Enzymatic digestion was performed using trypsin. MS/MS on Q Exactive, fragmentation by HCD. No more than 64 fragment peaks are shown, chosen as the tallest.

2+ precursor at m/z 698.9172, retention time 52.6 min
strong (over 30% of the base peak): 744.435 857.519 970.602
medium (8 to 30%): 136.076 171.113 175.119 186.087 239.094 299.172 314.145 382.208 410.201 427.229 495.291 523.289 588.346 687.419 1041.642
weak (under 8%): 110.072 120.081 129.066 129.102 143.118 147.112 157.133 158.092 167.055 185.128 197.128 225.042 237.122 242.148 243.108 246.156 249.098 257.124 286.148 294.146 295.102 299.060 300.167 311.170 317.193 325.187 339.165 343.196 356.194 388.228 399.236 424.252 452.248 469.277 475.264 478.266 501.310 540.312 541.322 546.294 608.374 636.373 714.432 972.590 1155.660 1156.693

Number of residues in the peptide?
It contains 15 residues.

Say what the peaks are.
internal-GA (129.066) | a2 (143.118) | internal-AL-CO (157.133) | y1-NH3 (158.092) | b2 (171.113) | y1 (175.119) | internal-AL (185.128) | internal-AN (186.087) | b3 (242.148) | internal-GAN (243.108) | y2 (246.156) | internal-ANA (257.124) | internal-NAL (299.172) | y3-NH3 (300.167) | internal-GANA (314.145) | y3 (317.193) | b4-NH3 (339.165) | internal-SLAA (343.196) | b4 (356.194) | y4 (388.228) | a5 (399.236) | b5-NH3 (410.201) | b5 (427.229) | y5 (501.310) | b6-NH3 (523.289) | b6 (540.312) | y6 (588.346) | b7-NH3 (636.373) | y7 (687.419) | y8 (744.435) | y9 (857.519) | y10 (970.602) | y11 (1041.642)

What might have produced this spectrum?
LGANALLGVSLAAAR
Certainty: 99%
Next best: none

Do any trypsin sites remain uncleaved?
No missed sites.

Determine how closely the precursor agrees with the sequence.
The mass error is 0.0 ppm, as the calculated m/z is 698.9172.